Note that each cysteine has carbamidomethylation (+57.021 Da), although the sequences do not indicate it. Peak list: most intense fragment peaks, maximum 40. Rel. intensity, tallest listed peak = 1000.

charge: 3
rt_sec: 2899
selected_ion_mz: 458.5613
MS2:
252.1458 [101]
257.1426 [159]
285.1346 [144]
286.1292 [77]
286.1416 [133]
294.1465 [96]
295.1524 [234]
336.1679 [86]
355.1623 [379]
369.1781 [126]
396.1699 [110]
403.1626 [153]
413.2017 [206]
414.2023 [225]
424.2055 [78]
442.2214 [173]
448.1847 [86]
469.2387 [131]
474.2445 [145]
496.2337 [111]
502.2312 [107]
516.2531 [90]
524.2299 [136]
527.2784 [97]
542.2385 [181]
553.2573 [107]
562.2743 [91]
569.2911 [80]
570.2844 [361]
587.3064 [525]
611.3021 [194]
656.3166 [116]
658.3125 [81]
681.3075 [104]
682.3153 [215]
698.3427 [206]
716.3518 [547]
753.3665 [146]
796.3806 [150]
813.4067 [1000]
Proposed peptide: FGENLPEQFHR (90%)
Chemical formula: C62H88N18O18
Calculated mass: 1372.6524 Da
Precursor mass error: +7.0 ppm
Share of listed intensity explained: 60%
Cleavages seen: 4 of 10
From protein: NAD-dependent protein deacetylase sirtuin-1 (SIRT1, Q96EB6)
Residues: 414-424
Organism: Homo sapiens
Precursor neutral mass: 1372.662 Da
Peptide ends: one end was not made by the enzyme
Residues whose order the peaks leave open: F1-N4, Q8-R11
Annotation: 257.1426 (internal FH-CO); 285.1346 (internal FH); 295.1524 (y2-NH3); 355.1623 (internal PEQ); 414.2023 (internal GENL); 442.2214 (y3-NH3); 448.1847 (b4); 502.2312 (internal PEQF); 542.2385 (internal EQFH); 570.2844 (y4-NH3); 587.3064 (y4); 698.3427 (y5-H2O); 716.3518 (y5); 796.3806 (y6-NH3); 813.4067 (y6)

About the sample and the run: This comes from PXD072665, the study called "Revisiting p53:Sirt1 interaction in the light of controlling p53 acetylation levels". Sample: Homo sapiens. Experimental condition: material: recombinant Sirt1; treatment: DSBU cross-linking; extract: AspN and trypsin digest. Protease: trypsin.